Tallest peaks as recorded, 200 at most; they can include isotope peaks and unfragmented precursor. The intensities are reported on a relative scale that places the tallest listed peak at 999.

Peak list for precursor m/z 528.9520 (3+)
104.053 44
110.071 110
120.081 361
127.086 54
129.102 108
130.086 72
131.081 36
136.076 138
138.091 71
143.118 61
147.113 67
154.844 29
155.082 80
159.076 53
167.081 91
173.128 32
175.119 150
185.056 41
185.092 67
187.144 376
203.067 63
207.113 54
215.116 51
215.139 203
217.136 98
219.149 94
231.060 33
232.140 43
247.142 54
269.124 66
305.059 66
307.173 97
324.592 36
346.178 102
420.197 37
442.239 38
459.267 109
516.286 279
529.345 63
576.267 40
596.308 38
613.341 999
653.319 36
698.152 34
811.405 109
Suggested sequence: TLMIETPSVPGNLGR
Conf.: secure, 99%
Lower-ranked matches: none
Modified residues: none; Calculated mass: 1583.8341 Da; Error: +0.0 ppm; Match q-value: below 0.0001; Source protein: NAD-dependent malic enzyme 1 (mleA, P54572); Residues: 9-23; Species: Bacillus subtilis; Neutral mass: 1583.834 Da; Order not fixed by the main ion series: T1-L2, E5-V9, G11-L13
Fragment ions: 104.053 immonium M | 127.086 PG-CO internal | 155.082 PG internal | 167.081 PS-H2O internal | 175.119 y1 | 185.092 PS internal | 187.144 a2 | 215.116 y2-NH3 | 215.139 b2 | 232.140 y2 | 269.124 PGN internal | 307.173 y6²⁺ | 346.178 b3 | 442.239 y4-NH3 | 459.267 b4 | 516.286 y5 | 596.308 y6-NH3 | 613.341 y6

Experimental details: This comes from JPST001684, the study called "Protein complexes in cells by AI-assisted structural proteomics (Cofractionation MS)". The specimen is from Bacillus subtilis subsp. subtilis str. 168. Sample conditions: strain: 168. The enzyme used for digestion was trypsin. Acquired on Q Exactive.